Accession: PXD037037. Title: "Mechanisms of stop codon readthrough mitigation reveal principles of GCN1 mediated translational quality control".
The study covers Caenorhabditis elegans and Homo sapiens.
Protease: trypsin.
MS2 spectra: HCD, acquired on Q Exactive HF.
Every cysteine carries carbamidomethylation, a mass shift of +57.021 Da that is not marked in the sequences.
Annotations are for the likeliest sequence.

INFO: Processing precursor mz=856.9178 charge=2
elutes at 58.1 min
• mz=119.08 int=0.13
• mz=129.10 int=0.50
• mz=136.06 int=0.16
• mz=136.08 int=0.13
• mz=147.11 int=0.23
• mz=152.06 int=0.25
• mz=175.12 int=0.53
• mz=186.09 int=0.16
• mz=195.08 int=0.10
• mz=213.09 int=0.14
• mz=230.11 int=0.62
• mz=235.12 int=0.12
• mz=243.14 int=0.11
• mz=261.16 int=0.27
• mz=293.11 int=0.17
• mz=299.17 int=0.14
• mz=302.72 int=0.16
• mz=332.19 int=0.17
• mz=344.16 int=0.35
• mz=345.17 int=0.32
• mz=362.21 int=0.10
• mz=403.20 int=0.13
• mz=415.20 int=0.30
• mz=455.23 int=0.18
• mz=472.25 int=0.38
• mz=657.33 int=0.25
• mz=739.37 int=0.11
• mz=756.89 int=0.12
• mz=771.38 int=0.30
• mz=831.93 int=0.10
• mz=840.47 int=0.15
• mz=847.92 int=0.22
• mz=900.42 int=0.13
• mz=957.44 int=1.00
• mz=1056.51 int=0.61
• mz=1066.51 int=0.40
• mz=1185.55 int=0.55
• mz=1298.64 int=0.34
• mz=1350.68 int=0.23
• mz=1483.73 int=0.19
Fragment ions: y10 = 957.44, b2 = 230.11, b10 = 1056.51, y12 = 1185.55, y1 = 175.12, y4 = 472.25, b3 = 344.16, y13 = 1298.64, b4 = 415.20, y8 = 771.38, b6 = 657.33, precursor-H2O^2 = 847.92, y15 = 1483.73, y4-NH3 = 455.23, int(NA) = 186.09, int(NAL) = 299.17, b2-NH3 = 213.09, y9 = 900.42, int(LE) = 243.14, b7-NH3 = 739.37
Candidates, best first:
* TQNALEVGENGGAPAER: 0.99
Modifications: none; Monoisotopic mass: 1711.8125 Da; Bond coverage: 11 of 16; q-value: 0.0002; Protein match: RNA helicase (ddx-27, Q95XM9); Location: 564-580; Observed mass: 1711.821 Da; Residues the ladder does not order: T1-Q2, G11-A13, P14-E16